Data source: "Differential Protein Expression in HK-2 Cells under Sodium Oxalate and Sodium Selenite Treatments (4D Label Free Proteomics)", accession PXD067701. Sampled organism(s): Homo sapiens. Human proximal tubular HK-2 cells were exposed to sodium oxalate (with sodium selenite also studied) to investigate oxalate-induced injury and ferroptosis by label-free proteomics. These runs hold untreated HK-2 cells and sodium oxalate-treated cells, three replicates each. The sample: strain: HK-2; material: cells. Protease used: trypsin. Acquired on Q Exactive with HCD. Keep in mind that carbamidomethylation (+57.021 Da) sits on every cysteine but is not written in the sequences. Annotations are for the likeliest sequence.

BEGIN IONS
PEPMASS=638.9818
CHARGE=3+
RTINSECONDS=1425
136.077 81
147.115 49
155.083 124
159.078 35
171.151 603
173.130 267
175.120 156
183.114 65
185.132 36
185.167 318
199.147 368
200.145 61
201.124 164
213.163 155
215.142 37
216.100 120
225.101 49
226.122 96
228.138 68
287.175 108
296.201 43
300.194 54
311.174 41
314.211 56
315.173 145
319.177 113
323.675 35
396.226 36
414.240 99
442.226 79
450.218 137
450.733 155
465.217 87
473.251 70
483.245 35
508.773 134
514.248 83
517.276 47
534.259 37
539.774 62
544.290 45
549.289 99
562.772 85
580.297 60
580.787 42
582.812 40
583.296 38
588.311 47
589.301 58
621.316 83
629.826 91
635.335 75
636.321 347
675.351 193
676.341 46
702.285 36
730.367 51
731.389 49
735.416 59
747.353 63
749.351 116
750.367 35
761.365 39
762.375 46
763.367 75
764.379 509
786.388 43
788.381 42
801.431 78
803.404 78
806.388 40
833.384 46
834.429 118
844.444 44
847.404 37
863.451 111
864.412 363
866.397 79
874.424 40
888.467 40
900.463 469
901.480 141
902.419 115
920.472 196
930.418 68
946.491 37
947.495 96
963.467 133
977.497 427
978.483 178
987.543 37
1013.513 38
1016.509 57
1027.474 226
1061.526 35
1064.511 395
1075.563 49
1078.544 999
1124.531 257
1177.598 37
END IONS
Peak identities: {"a2": 173.130, "y1": 175.120, "b2-H2O": 183.114, "b2": 201.124, "y8++": 450.733, "y4": 517.276, "y5": 588.311, "y6": 675.351, "y7": 803.404, "y8": 900.463}
Putative peptide: SLEEEGQELPQSADVQR (0.90)
Chemical formula: C78H127N23O33 | Calculated monoisotopic mass: 1913.8967 Da | Explained intensity: 14% | Cleavages seen: 7 of 16 | Source protein: Nestin (NES, P48681) | Protein positions: 934-950 | Neutral mass: 1913.924 Da | Order not fixed by the main ion series: S1-L2, E3-L9, D14-Q16